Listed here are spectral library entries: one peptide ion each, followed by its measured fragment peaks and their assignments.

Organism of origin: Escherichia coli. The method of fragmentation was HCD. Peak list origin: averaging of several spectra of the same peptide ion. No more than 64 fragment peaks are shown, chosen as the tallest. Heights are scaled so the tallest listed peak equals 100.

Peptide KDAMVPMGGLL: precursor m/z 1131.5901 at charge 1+
- 84.04 | 8
- 84.08 | 50 imm. K-17
- 86.10 | 24 imm. L/I
- 87.06 | 2
- 97.36 | 12
- 97.37 | 7
- 101.07 | 18
- 104.05 | 10 imm. M
- 129.10 | 5
- 143.08 | 5
- 143.12 | 2
- 147.11 | 3
- 171.11 | 4
- 175.12 | 5
- 183.15 | 15
- 191.08 | 4
- 197.13 | 3
- 199.18 | 3
- 201.11 | 8
- 226.12 | 5
- 227.18 | 3 y2-18
- 228.13 | 11 internal-GGL
- 229.10 | 9
- 242.15 | 3
- 244.09 | 4
- 244.13 | 20 b2
- 245.19 | 2 y2
- 286.12 | 12 internal-PMG
- 302.15 | 3 internal-AMV
- 315.17 | 5 b3
- 318.11 | 5 internal-DAM
- 335.51 | 3
- 343.14 | 16 internal-PMGG
- 343.20 | 11
- 355.23 | 12
- 359.17 | 3 internal-MGGL
- 359.23 | 3 y4
- 380.23 | 5
- 414.23 | 5
- 417.18 | 4 internal-DAMV
- 428.23 | 15
- 446.21 | 10 b4
- 456.23 | 29 internal-PMGGL
- 469.28 | 12
- 474.24 | 3
- 500.26 | 2
- 517.28 | 17 a5
- 520.29 | 5
- 527.26 | 4 b5-18
- 543.25 | 3
- 545.28 | 47 b5
- 569.31 | 5
- 587.32 | 100 y6
- 625.67 | 3
- 642.33 | 3 b6
- 686.39 | 9 y7
- 706.35 | 3
- 773.37 | 4 b7
- 916.49 | 11
- 973.43 | 3
- 974.45 | 4
- 1000.50 | 12 b10
Certainty: confident

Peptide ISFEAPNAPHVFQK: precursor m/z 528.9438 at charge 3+
- 120.08 | 100 imm. F
- 127.09 | 13
- 129.07 | 9
- 129.10 | 66 y1-18
- 130.09 | 16 y1-17
- 136.08 | 38
- 141.10 | 44
- 147.11 | 27 y1
- 155.08 | 17
- 157.13 | 11
- 158.09 | 11
- 159.09 | 14
- 169.10 | 77
- 169.13 | 11
- 171.11 | 9
- 172.07 | 19
- 173.09 | 8
- 173.13 | 29 a2
- 175.09 | 9
- 175.12 | 44
- 183.15 | 15
- 185.13 | 10
- 186.09 | 8
- 186.12 | 9
- 195.09 | 10
- 197.13 | 16
- 201.12 | 20 b2
- 203.08 | 11
- 207.11 | 59
- 212.10 | 28
- 214.12 | 9
- 215.14 | 9
- 216.10 | 9
- 219.12 | 11
- 229.10 | 11
- 235.11 | 30
- 244.17 | 15
- 249.12 | 29
- 258.14 | 9 y2-17
- 269.12 | 19
- 277.12 | 33
- 288.20 | 12
- 300.14 | 9
- 362.10 | 22
- 364.15 | 17 internal-SFE
- 399.15 | 14
- 415.17 | 24
- 422.24 | 19 y3
- 433.14 | 15
- 465.22 | 14
- 519.28 | 36 y9^2+
- 521.31 | 10 y4
- 554.80 | 10 y10^2+
- 581.38 | 27
- 616.32 | 12 internal-PNAPHV
- 658.36 | 9 y5
- 688.37 | 10
- 727.35 | 12
- 728.35 | 13
- 755.42 | 48 y6
- 810.52 | 12
- 826.46 | 12 y7
- 940.50 | 14 y8
- 1037.56 | 32 y9
Certainty: confident